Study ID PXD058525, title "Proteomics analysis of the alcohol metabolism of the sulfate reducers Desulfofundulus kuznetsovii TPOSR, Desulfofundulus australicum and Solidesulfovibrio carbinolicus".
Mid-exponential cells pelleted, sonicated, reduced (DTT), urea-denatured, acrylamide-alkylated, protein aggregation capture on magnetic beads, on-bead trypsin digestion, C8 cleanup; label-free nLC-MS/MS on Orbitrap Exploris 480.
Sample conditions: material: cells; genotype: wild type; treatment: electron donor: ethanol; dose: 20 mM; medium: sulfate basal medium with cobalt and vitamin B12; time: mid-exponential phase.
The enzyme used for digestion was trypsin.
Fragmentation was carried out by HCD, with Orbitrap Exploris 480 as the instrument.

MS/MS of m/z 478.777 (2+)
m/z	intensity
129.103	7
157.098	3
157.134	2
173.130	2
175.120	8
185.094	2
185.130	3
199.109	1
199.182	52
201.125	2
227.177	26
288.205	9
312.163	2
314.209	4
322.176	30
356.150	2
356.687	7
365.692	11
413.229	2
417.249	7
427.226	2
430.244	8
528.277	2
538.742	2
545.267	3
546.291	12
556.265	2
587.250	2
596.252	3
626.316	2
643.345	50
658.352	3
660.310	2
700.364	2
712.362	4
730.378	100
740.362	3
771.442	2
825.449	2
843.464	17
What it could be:
1) LLSPEELR (99%)
Chemical formula: C42H73N11O14
Calculated mass: 955.5338 Da
Share of listed intensity explained: 88%
From protein: Protease HtpX homolog (htpX, A0A4P6HRL3)
Location: 119-126
Fragment annotation:
SP-CO internal 157.098
LS-CO internal 173.130
y1 175.120
SP internal 185.094
a2 199.182
LS internal 201.125
b2 227.177
y2 288.205
b3 314.209
y5^2+ 322.176
PEE internal 356.150
y6-H2O^2+ 356.687
y6^2+ 365.692
y7-H2O^2+ 413.229
y3 417.249
y4-H2O 528.277
y4 546.291
y5-NH3 626.316
y5 643.345
y6-H2O 712.362
y6 730.378
y7-H2O 825.449
y7 843.464